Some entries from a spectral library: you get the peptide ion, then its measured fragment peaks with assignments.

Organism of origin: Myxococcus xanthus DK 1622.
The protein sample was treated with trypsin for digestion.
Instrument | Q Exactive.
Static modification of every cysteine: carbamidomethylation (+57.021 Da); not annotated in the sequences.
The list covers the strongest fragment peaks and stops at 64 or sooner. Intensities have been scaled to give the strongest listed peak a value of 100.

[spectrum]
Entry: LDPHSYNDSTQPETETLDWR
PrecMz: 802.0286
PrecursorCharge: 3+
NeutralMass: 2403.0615
m/z (Th)  Relative  assignment
175.12  9  y1
199.11  11
200.10  4
201.09  5
201.11  8
201.12  5  a2
218.11  8
227.10  14
229.10  19
229.12  8  b2
230.11  4
235.12  8
242.15  11
272.17  7
284.20  9
294.18  4
331.20  12
340.19  4
342.18  21
361.20  56  y2
398.29  5
404.23  9
405.23  14
470.24  15
471.24  24
472.23  8
476.23  6  y3
519.32  4
543.27  4
547.73  6
557.33  7
559.29  42
560.29  100
564.77  6  y9-18(2+)
573.78  13  y9(2+)
584.32  7
585.31  20
589.32  5
628.34  5
656.40  6
676.88  70
687.41  20
690.36  14  y5
713.38  11
714.28  14  int PHSYND
786.36  5
819.40  8  y6
866.36  4
884.35  5
920.45  25  y7
942.39  6  b8
960.52  6
1012.43  4
1029.44  4
1030.42  13
1031.46  6  y17-17(2+)
1049.49  9  y8
1050.51  4
1059.59  7
1146.54  67  y9
1240.54  4  b11-18
1255.69  6
1256.72  4
1258.54  8  b11
Chance of being right: 99%

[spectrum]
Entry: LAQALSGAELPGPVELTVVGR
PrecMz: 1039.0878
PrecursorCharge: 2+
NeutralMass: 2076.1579
m/z (Th)  Relative  assignment
147.11  5
175.12  7  y1
185.13  7  b2
187.07  5
200.10  7  int AQ
230.11  7
232.14  8  y2
246.16  11
260.20  4
263.14  6
270.11  3
271.14  5  int AQA
283.14  5
294.18  4
298.21  4
313.19  15  b3
331.21  5  y3
336.12  7
352.19  5
369.25  3
384.22  16  b4
453.25  4
469.31  4  a5
471.25  4
497.31  6  b5
511.25  4
584.34  4  b6
599.31  4
642.34  5
644.41  4  y6
671.35  6
712.40  5  b8
713.39  3
785.43  4
841.44  11  b9
853.43  4
920.51  4
954.53  5  b10
1026.59  4  y10
1030.55  5
1109.03  3
1123.65  100  y11
1127.05  4
1145.63  4
1159.05  3
1176.57  5
1177.09  4
1208.58  6
1226.11  4
1236.74  18  y12
1255.65  9
1256.66  14
1258.64  5
1343.69  5
1365.77  14  y13
1429.72  4
1430.72  8
1431.72  10
1436.82  8  y14
1493.83  19  y15
1580.86  21  y16
1594.79  4
1693.96  5  y17
1764.98  4  y18
Chance of being right: 99%

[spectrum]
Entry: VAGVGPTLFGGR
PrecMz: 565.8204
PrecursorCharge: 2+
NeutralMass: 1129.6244
m/z (Th)  Relative  assignment
84.05  5
84.08  4
86.10  33  imm. L/I
89.06  4
90.06  6
97.23  2
101.07  2
102.06  2
110.07  7
112.09  2  imm. R-17
120.08  9  imm. F
127.09  2  int GP-28
129.10  37  int GV-28
133.09  4
136.08  6
143.12  32  a2
147.11  2
155.08  4  int GP
157.10  8  int GV
171.11  40  b2
173.13  4
175.12  16  y1
183.11  6
197.13  2  int TL-18
200.14  11  a3
201.12  5
214.12  4  int GVG
215.14  6  int TL
228.13  76  b3
229.12  6
238.12  4  int GPT-18
243.13  5
246.16  7
256.13  4  int GPT
257.16  5
274.19  5
282.18  4
285.16  11  int AGVG
289.16  10  y3
297.16  3
299.21  25  a4
316.68  5  y6-18(2+)
327.20  4  b4
356.23  8
374.21  11  y7(2+)
393.72  6  y8-18(2+)
402.72  4  y8(2+)
436.23  16  y4
471.76  8  y10-18(2+)
507.28  4  y11-18(2+)
516.28  2  int PTLFG
548.30  7
549.31  9  y5
556.82  3  p-18(2+)
650.36  7  y6
677.36  4
747.41  40  y7
786.42  2  y8-18
787.41  4  y8-17
804.44  100  y8
902.50  4
903.51  10  y9
960.53  30  y10
1031.57  10  y11
Chance of being right: 99%

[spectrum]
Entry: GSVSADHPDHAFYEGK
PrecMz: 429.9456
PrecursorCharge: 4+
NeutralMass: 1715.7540
m/z (Th)  Relative  assignment
120.08  19  imm. F
128.11  16
129.10  73  y1-18
130.09  29  y1-17
131.08  12
136.08  36  imm. Y
143.12  9
145.06  13  b2
147.11  42  y1
157.13  17
159.08  9
159.11  30
169.10  8
173.13  18
175.12  21
183.08  9
185.13  12
187.11  100  y2-17
187.14  62
189.09  22
197.13  14
201.12  19
204.13  26  y2
215.10  20
215.14  18
217.08  10
221.64  23
225.10  11
239.11  21
242.19  8
246.18  10
253.09  12
258.14  19  int VSA
283.14  19
298.10  14
315.17  12  y3-18
316.11  9
323.22  7
366.66  9
380.65  10
383.16  7
411.16  8
433.89  8
442.28  37
467.57  9
489.71  7
491.88  8  y13(3+)
496.24  12  y4
513.31  10
532.24  10  y9(2+)
547.28  15
558.40  8
581.80  9
584.35  25
619.29  13
643.31  10  y5
643.41  14
645.43  62
650.33  8
700.86  10
714.34  9  y6
737.32  8  y13(2+)
747.39  8
1063.48  10  y9
Chance of being right: 99%

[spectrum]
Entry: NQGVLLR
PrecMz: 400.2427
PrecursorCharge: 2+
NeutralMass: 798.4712
m/z (Th)  Relative  assignment
66.71  5
66.71  19
70.03  6
70.07  45
72.08  27  imm. V
74.06  9
84.05  20  imm. Q-17
84.08  16
86.10  81  imm. L/I
87.06  55  a1
88.04  25
89.07  23
98.02  6
101.07  7  imm. Q
102.06  18
110.07  7
112.09  5  imm. R-17
115.05  15
120.08  6
129.10  16
132.08  92
143.12  6
147.11  8
157.13  7
158.09  10  y1-17
166.05  6
175.12  59  y1
183.08  19
184.07  9
196.14  6
197.13  11
198.09  6
200.10  20
209.06  15
224.07  6
226.08  33  b2-17
243.11  22  b2
246.16  5
262.15  9
265.16  5
266.08  13
270.18  6  int GVL
271.18  11  y2-17
272.17  15
288.20  39  y2
320.12  7
334.21  18
337.15  10
353.70  13
356.21  7
359.24  8
365.70  8
374.70  24
382.72  22
383.22  35
488.28  11
499.26  6
500.36  21  y4
557.38  100  y5
571.36  7
601.37  29
668.41  6  y6-17
695.42  12
712.40  7
Chance of being right: 95%